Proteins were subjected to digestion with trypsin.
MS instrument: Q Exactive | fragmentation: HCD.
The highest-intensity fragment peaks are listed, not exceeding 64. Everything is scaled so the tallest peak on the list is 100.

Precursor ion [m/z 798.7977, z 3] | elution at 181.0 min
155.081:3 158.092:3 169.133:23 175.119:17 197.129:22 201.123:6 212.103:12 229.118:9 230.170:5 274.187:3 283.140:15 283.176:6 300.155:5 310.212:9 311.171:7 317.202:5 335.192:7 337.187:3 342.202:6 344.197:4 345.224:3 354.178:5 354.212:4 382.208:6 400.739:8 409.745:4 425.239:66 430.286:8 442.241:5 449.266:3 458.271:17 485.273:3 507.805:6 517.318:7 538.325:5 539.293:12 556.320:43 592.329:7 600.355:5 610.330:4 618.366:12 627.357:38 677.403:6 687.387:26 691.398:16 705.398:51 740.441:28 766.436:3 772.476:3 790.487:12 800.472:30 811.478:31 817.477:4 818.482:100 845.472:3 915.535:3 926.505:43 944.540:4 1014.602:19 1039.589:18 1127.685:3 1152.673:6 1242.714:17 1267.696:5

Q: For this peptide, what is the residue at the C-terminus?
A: It is arginine (R).

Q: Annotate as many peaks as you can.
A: y1 (175.119), y2 (274.187), y3 (345.224), y5 (556.320), y6 (627.357), y7 (740.441), y8 (811.478), y9 (926.505), y10 (1039.589), y11 (1152.673), y12 (1267.696), b1 (317.202), b2 (430.286), b3 (517.318), b4 (618.366), b5 (705.398), b6 (818.482), b7 (915.535), b8 (1014.602), b9 (1127.685), b10 (1242.714), y1-17 (158.092), y4-17 (442.241), y5-17 (539.293), y6-17 (610.330), b4-18 (600.355), b5-18 (687.387), b6-18 (800.472), a5 (677.403), a6 (790.487), internal-PV-28 (169.133), internal-PV (197.129), internal-IS (201.123), internal-PN (212.103), internal-LD (229.118), internal-APN (283.140), internal-IDA (300.155), internal-LPV (310.212), internal-LDL (342.202), internal-APNA (354.178), internal-PNAV (382.208), internal-PVLD (425.239), internal-PVLDL (538.325), intact tag (230.170)

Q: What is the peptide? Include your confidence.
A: (tmt)-SISTSLPVLDLIDAIAPNAVR [0.99]

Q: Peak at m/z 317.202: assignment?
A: Peak m/z 317.202 -> b1: the first residue (S), charge 1+.

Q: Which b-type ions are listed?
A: b1, b2, b3, b4, b5, b6, b7, b8, b9 and b10.

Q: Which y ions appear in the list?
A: y1, y2, y3, y5, y6, y7, y8, y9, y10, y11 and y12.

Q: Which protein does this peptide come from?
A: Plastin-1 (PLS1, Q14651), residues 546 to 566.